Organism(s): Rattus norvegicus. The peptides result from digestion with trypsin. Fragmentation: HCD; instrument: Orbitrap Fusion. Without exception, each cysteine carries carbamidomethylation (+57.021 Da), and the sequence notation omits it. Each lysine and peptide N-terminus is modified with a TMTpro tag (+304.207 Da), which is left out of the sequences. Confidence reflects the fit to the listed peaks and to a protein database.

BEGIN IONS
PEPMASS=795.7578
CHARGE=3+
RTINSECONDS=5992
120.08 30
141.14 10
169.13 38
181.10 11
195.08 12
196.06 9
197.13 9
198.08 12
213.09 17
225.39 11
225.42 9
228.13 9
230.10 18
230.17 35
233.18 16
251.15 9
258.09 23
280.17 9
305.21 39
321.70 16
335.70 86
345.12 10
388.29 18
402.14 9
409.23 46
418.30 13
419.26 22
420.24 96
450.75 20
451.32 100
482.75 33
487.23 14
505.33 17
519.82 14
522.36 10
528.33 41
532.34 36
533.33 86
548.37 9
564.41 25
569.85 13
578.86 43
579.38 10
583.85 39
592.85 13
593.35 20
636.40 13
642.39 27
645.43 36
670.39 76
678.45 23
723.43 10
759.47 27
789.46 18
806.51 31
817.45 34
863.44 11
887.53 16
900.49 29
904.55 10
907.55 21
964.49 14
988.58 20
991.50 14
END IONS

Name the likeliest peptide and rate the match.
{"DIHFM[Oxidation]PCSGLTGANLK": "85%", "DIHFM[Oxidation]PCSGLTGANIK": "10%"}
These differ only by I and L, which have the same mass.

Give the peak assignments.
y1 451.32 | y2 564.41 | y3 678.45 | y5 806.51 | y6 907.55 | b1 420.24 | b2 533.33 | b3 670.39 | b3++ 335.70 | b4 817.45 | b4++ 409.23 | b5 964.49 | b5++ 482.75 | b5-CH4SO 900.49 | a2 505.33 | a3 642.39 | a4 789.46 | internal-NL 228.13 | internal-PC-CO 230.10 | internal-IH 251.15 | internal-PC 258.09 | internal-PCS 345.12 | internal-PCSG 402.14 | immonium F 120.08 | tag ion 305.21

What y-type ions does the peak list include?
y1, y2, y3, y5 and y6.

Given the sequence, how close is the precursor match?
That is an error of +1.6 ppm, since the calculated m/z is 795.7565.